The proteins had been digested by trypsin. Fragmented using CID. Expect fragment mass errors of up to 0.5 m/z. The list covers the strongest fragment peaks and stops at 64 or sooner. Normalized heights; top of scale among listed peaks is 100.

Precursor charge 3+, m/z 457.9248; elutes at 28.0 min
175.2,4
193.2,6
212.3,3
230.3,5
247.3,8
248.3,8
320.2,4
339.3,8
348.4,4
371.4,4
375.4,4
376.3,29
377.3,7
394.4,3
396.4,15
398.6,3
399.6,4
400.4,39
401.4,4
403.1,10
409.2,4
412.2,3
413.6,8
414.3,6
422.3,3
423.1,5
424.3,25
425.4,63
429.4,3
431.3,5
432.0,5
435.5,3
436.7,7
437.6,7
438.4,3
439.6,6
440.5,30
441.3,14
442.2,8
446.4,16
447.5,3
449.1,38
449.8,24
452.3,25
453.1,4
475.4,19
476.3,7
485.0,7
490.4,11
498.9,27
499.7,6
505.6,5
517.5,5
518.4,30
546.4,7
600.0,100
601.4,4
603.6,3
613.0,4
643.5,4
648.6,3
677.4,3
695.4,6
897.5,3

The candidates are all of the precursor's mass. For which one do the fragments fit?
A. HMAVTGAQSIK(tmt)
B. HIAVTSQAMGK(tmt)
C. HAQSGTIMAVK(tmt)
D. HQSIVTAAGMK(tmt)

Which one? C, HAQSGTIMAVK(tmt). b and y ions with a match: 5 for A, 4 for B, 15 for C and 2 for D.

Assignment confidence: 0.95
Fragment assignments: 376.3 is y1; 475.4 is y2; 546.4 is y3; 446.4 is y6^2; 518.4 is y8^2; 424.3 is b4; 695.4 is b7; 348.4 is b7^2; 897.5 is b9; 449.1 is b9^2; 498.9 is b10^2; 320.2 is b3-NH3; 440.5 is b9-H2O^2; 339.3 is b7-H2O^2 or y4^2; 452.3 is precursor-H2O^3; 377.3 is y1 isotope; 476.3 is y2 isotope